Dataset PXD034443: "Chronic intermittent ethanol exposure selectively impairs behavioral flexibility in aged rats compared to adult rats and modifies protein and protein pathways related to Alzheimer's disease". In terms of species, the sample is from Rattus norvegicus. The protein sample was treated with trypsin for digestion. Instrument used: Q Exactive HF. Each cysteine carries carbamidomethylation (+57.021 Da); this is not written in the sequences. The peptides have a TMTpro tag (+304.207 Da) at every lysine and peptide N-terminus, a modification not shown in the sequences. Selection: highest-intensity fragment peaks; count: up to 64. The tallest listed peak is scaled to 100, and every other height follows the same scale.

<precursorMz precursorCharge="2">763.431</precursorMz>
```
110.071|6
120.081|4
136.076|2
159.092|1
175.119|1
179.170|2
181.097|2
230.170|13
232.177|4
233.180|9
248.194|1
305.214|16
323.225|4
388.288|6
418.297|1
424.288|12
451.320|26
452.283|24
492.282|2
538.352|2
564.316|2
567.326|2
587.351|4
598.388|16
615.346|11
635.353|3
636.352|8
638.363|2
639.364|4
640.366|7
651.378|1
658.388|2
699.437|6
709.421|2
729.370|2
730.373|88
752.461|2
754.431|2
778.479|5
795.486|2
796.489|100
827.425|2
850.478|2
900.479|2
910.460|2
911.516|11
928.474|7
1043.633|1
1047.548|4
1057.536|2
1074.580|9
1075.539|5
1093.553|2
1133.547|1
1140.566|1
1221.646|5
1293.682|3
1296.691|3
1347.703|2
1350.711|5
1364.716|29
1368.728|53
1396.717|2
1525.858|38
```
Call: FYDPTFK 99%
Mods: only the fixed ones
Formula: C62[13C]14H110N10[15N]4O18
Theoretical neutral mass: 1524.8474 Da
Explained intensity: 66%
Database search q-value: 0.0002
Order taken from the database: none
Ions assigned: 451.320 [y1], 598.388 [y2], 699.437 [y3], 796.489 [y4], 911.516 [y5], 1074.580 [y6], 452.283 [b1], 615.346 [b2], 730.373 [b3], 827.425 [b4], 928.474 [b5], 1075.539 [b6], 778.479 [y4-18], 910.460 [b5-18], 1057.536 [b6-18], 424.288 [a1], 587.351 [a2], 900.479 [a5], 1047.548 [a6], 754.431 [parent-18^2], 1525.858 [parent], 120.081 [immonium F], 136.076 [immonium Y], 305.214 [whole tag]